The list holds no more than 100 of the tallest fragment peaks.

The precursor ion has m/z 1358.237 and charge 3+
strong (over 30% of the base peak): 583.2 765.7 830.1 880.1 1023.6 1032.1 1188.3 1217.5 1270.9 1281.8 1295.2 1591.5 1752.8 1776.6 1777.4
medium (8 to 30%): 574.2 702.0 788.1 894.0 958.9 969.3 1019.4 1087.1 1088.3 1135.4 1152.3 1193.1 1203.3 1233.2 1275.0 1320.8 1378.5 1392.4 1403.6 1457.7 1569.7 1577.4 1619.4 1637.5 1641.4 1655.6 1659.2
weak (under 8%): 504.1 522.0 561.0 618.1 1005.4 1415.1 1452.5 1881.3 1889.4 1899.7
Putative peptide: [+229.1629]-K[+229.1629]K[+229.1629]N[+0.9840]EPEDEEEEEEEEDEDEEEEDEDEE, probable
Modified residues: a TMT 6/10/11-plex tag on the N-terminus, a TMT 6/10/11-plex tag on K1, a TMT 6/10/11-plex tag on K2 and deamidation on N3; Matched intensity: 44%; Backbone bonds with an ion: 9 of 26; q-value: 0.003; Source protein: High mobility group protein B2 (HMGB2, P26583); Species: Homo sapiens; Precursor neutral mass: 4071.689 Da; Stretches of unproven order: K1-E6, D16-E17, D18-E19, E20-D23, E24-E27
Assigned peaks: {"765.7": "b7++", "830.1": "b8++", "1023.6": "y8", "1032.1": "a3", "1088.3": "b12++", "1217.5": "b14++", "1281.8": "b15++", "1378.5": "y11-H2O", "1403.6": "b17++", "1415.1": "b6", "1452.5": "b18-H2O++", "1659.2": "b8", "1776.6": "b23++"}

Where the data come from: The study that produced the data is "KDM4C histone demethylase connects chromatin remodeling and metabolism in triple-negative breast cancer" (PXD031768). The biological material was derived from Homo sapiens. The digest was prepared with trypsin. Mass spectrometer LTQ Orbitrap Velos, fragmentation CID. Fragments were measured at unit resolution, so match them within 0.5 m/z.